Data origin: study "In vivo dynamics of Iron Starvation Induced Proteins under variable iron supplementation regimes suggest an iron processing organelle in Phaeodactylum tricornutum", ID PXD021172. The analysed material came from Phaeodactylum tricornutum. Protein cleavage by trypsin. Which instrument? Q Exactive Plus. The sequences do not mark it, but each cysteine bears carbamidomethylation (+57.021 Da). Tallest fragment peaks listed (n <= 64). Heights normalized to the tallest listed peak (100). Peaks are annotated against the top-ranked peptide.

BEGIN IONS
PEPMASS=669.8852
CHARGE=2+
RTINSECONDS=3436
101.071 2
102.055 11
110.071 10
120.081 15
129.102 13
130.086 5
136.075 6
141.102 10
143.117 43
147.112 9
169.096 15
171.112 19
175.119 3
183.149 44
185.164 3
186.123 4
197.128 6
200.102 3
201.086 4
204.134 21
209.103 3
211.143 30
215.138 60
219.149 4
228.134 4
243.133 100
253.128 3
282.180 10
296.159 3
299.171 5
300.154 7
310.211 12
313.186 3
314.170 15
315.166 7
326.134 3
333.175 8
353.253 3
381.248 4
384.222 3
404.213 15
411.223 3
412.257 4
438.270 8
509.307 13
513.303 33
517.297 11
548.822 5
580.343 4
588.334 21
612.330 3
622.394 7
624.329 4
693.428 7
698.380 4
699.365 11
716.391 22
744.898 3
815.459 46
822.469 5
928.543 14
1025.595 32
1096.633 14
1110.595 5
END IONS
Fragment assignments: 147.112 is y1; 204.134 is y2; 333.175 is y3; 404.213 is y4; 517.297 is y5; 588.334 is y6; 716.391 is y7; 815.459 is y8; 928.543 is y9; 1025.595 is y10; 513.303 is y10++; 1096.633 is y11; 548.822 is y11++; 243.133 is b2; 314.170 is b3; 411.223 is b4; 822.469 is b8; 129.102 is y1-H2O; 130.086 is y1-NH3; 186.123 is y2-H2O; 315.166 is y3-H2O; 698.380 is y7-H2O; 699.365 is y7-NH3; 296.159 is b3-H2O; 215.138 is a2; 141.102 is AP-CO internal; 169.096 is AP internal; 183.149 is PI-CO internal; 200.102 is QA internal; 201.086 is EA internal; 211.143 is PI internal; 228.134 is VQ internal; 282.180 is API internal; 299.171 is VQA internal; 310.211 is PIV internal; 313.186 is QAL internal; 381.248 is APIV internal; 384.222 is QALA internal; 412.257 is IVQA internal; 438.270 is PIVQ internal; 509.307 is PIVQA internal; 622.394 is PIVQAL internal; 101.071 is immonium Q; 102.055 is immonium E
Call: LEAPIVQALAEGK - confident, 99%
Mods: none; Formula: C60H103N15O19; Backbone bonds with an ion: 11 of 12; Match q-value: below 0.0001; From protein: Heat shock protein Hsp70 (HSP70F, B7GE61); Species: Phaeodactylum tricornutum; Observed mass: 1337.756 Da; Residues the ladder does not order: L1-E2